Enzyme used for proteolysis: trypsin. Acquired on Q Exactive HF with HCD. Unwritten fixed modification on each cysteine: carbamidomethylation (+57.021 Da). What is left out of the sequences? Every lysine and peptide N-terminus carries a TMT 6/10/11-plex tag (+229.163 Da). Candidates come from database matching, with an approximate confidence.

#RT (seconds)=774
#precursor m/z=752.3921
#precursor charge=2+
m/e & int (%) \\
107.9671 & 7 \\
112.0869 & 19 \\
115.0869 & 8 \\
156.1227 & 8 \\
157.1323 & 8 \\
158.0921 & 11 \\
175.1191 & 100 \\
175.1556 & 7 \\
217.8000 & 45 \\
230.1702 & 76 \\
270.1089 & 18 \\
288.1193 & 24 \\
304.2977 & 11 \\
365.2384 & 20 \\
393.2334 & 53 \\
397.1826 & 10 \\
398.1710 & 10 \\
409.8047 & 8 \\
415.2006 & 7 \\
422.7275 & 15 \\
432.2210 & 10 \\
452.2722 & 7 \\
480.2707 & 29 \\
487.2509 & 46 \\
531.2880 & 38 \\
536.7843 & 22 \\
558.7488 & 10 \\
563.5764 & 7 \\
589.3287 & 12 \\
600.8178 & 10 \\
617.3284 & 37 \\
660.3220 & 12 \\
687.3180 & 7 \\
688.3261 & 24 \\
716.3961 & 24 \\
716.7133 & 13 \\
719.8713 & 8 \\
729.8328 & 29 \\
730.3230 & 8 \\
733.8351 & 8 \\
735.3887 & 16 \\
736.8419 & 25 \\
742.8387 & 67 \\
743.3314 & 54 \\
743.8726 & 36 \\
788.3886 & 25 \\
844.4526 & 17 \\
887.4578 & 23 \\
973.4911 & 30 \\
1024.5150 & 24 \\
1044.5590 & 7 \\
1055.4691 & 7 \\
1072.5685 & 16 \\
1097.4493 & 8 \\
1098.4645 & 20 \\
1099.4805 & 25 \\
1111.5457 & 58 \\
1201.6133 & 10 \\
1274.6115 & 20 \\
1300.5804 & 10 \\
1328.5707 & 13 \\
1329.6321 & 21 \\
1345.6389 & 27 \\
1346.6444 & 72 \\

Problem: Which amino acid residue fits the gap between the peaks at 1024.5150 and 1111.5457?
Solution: Gap 87.0307: serine (S), residue mass 87.0320.

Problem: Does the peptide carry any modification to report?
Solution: No, none.

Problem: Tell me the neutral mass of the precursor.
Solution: 1502.770 Da. Working: subtract the proton mass 1.00728 from the m/z, then multiply by 2.

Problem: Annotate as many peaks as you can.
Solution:
ion	m/z
imm(R-NH3)	112.0869
y1-NH3	158.0921
y1	175.1191
intact tag	230.1702
a1	365.2384
b1	393.2334
b5++	422.7275
y3	432.2210
a2	452.2722
b2	480.2707
b6++	487.2509
y4	531.2880
b7++	536.7843
a3	589.3287
b8++	600.8178
b3	617.3284
y5	660.3220
b4	716.3961
precursor-NH3++	743.8726
y6	788.3886
b5	844.4526
y7	887.4578
b6	973.4911
y8	1024.5150
b7	1072.5685
y9	1111.5457

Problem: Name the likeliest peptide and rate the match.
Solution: YSHVQEVQER
How sure: 0.99

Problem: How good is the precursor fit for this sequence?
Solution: Error +1.1 ppm vs. calculated m/z 752.3913.

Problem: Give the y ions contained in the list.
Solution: y1, y3, y4, y5, y6, y7, y8 and y9.

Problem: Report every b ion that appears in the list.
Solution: b1, b2, b3, b4, b5, b6, b7 and b8.